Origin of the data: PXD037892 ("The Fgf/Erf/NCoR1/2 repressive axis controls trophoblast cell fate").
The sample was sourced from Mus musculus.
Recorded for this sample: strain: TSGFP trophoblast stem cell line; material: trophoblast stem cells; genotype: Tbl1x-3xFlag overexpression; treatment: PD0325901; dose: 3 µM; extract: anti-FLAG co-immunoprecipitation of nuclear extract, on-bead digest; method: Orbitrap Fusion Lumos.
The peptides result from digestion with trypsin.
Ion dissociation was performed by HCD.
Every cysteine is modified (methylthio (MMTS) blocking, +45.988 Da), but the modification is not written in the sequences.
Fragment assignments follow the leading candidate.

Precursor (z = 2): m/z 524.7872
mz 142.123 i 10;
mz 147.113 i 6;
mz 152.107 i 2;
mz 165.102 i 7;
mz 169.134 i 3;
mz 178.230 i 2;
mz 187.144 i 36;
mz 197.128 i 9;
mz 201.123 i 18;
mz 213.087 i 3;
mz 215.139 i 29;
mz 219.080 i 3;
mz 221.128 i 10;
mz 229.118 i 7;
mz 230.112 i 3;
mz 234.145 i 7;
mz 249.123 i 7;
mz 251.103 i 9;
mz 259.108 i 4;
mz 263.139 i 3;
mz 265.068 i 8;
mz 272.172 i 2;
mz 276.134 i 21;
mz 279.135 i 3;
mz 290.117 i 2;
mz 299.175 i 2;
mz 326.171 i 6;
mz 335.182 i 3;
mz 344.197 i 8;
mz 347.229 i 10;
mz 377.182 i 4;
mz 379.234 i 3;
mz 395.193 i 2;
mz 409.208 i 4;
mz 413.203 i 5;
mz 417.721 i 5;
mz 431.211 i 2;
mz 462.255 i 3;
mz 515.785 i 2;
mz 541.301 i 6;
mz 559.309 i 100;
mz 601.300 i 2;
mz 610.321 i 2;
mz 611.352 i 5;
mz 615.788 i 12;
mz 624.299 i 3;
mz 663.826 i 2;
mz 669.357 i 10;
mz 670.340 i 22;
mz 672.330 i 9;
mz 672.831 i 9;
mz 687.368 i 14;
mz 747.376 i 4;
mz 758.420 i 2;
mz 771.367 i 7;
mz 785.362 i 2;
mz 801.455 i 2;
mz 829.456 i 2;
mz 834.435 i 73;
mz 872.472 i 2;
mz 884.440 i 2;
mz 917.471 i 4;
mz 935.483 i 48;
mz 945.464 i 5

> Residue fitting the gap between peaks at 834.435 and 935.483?
The gap equals 101.048 and corresponds to threonine (T), which has a residue mass of 101.048.

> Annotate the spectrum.
y(1) +K (147.113), y(2) +S (234.145), y(3) +L (347.229), y(4) +D (462.255), y(5) +P (559.309), y(6) +Q (687.368), y(7) +F (834.435), y(7)(2+) (417.721), y(8) +T (935.483), b(2) +IT (215.139), y(5)-H2O (541.301), y(6)-H2O (669.357), y(6)-NH3 (670.340), y(6)-H2O(2+) (335.182), y(7)-NH3(2+) (409.208), y(8)-H2O (917.471), b(2)-H2O (197.128), b(3)-H2O (344.197), a(2) (187.144), precursor-H2O(2+) (515.785), internal-LS (201.123), internal-PD (213.087), internal-TF-CO (221.128), internal-DL (229.118), internal-TF (249.123), internal-FQ (276.134), internal-PDL (326.171), internal-TFQ (377.182), internal-PDLS (413.203)

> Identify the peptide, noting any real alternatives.
ITFQPDLSK
Chance of being right: 0.99
Lower-ranked matches: -

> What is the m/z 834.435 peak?
m/z 834.435 is y(7): the last 7 residues (FQPDLSK), charge 1+.

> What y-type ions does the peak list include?
y1, y2, y3, y4, y5, y6, y7 and y8.

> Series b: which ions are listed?
b2.